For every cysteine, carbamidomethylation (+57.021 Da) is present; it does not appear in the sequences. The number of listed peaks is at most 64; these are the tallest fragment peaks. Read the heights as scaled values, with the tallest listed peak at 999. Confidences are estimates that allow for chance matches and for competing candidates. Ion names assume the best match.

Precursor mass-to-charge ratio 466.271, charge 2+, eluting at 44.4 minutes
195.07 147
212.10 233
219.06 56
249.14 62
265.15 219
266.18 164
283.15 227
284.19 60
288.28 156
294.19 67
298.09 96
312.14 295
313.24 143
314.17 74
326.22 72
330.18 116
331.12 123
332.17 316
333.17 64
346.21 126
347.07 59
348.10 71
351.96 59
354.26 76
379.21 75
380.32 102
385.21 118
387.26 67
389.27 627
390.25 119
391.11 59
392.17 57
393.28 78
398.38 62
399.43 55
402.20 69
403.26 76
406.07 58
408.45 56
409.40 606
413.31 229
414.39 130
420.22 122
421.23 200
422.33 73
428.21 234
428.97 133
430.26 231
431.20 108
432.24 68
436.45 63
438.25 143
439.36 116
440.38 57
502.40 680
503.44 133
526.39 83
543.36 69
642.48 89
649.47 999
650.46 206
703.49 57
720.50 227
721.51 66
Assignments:
ion	m/z
y2	288.28
y3	389.27
y4	502.40
y5	649.47
y6	720.50
y7++	409.40
b2	212.10
b3	283.15
b4	430.26
b5	543.36
y6-NH3	703.49
b2-NH3	195.07
b3-H2O	265.15
b4-NH3	413.31
b5-NH3	526.39
y3 isotope	390.25
y4 isotope	503.44
y5 isotope	650.46
y6 isotope	721.51
Assignment: NPAFITLR (almost certain)
PTMs: none
Calculated mass: 930.5287 Da
Backbone bonds with an ion: 6 of 7
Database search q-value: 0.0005
Measured neutral mass: 930.527 Da

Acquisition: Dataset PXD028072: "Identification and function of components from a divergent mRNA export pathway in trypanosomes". Sampled organism(s): Trypanosoma cruzi Dm28c. Recorded for this sample: strain: Dm28c; genotype: wild type. Enzymatic digestion was performed using trypsin. Instrument used: LTQ Orbitrap XL ETD. Fragments were measured at unit resolution, so match them within 0.5 m/z.